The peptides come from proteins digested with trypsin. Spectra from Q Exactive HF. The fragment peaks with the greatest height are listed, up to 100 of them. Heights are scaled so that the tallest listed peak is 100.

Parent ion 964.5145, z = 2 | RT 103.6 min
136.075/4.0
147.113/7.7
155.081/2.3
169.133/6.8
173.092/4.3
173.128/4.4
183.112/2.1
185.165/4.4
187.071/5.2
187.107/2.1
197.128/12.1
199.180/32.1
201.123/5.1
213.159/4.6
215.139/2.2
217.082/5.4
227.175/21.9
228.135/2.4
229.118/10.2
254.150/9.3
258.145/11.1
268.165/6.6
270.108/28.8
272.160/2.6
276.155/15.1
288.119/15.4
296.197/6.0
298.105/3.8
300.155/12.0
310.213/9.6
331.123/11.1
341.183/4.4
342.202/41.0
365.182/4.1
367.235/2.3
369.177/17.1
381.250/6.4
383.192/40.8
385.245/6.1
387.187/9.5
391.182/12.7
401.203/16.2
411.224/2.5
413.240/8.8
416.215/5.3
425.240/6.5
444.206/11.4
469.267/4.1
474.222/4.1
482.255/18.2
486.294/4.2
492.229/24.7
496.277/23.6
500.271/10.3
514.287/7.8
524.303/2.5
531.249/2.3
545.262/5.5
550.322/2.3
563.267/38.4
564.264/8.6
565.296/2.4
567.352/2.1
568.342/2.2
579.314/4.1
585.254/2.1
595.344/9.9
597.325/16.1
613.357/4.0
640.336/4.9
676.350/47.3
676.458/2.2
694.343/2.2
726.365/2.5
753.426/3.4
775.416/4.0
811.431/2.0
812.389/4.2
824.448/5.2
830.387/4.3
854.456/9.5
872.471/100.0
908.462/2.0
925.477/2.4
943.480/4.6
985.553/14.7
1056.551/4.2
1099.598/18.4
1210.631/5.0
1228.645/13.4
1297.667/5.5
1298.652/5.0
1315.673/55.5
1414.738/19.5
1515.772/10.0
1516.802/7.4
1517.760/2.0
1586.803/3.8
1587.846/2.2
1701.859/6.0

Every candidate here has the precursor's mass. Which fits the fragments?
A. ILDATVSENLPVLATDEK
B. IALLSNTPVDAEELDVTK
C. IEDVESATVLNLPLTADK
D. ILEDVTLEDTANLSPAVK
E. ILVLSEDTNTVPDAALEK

Choice A, ILDATVSENLPVLATDEK. The b and y ion matches total 21 for A, 3 for B, 1 for C, 3 for D and 4 for E.

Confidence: high, 99%
Peak assignments:
| m/z | ion |
|---|---|
| 147.113 | y1 |
| 155.081 | internal-AT-H2O |
| 169.133 | internal-PV-CO |
| 173.092 | internal-AT |
| 173.128 | internal-TV-CO |
| 183.112 | internal-TV-H2O |
| 185.165 | internal-VL-CO |
| 187.071 | internal-DA |
| 187.107 | internal-VS |
| 197.128 | internal-PV |
| 199.180 | a2 |
| 201.123 | internal-TV |
| 213.159 | internal-VL |
| 217.082 | internal-SE |
| 227.175 | b2 |
| 228.135 | internal-NL |
| 229.118 | internal-LD |
| 254.150 | internal-ATV-H2O |
| 258.145 | y2-H2O |
| 270.108 | internal-DAT-H2O |
| 272.160 | internal-ATV |
| 276.155 | y2 |
| 288.119 | internal-DAT |
| 300.155 | internal-LDA |
| 310.213 | internal-LPV |
| 331.123 | internal-SEN |
| 342.202 | b3 |
| 381.250 | internal-PVLA |
| 385.245 | a4 |
| 387.187 | internal-DATV |
| 391.182 | y3 |
| 401.203 | internal-LDAT |
| 413.240 | b4 |
| 444.206 | internal-SENL |
| 474.222 | y4-H2O |
| 486.294 | a5 |
| 492.229 | y4 |
| 496.277 | b5-H2O |
| 514.287 | b5 |
| 563.267 | y5 |
| 595.344 | b6-H2O |
| 597.325 | internal-PVLATD |
| 613.357 | b6 |
| 676.350 | y6 |
| 775.416 | y7 |
| 854.456 | y8-H2O |
| 872.471 | y8 |
| 943.480 | b9 |
| 985.553 | y9 |
| 1056.551 | b10 |
| 1099.598 | y10 |
| 1210.631 | y11-H2O |
| 1228.645 | y11 |
| 1297.667 | y12-H2O |
| 1298.652 | y12-NH3 |
| 1315.673 | y12 |
| 1414.738 | y13 |
| 1701.859 | y16 |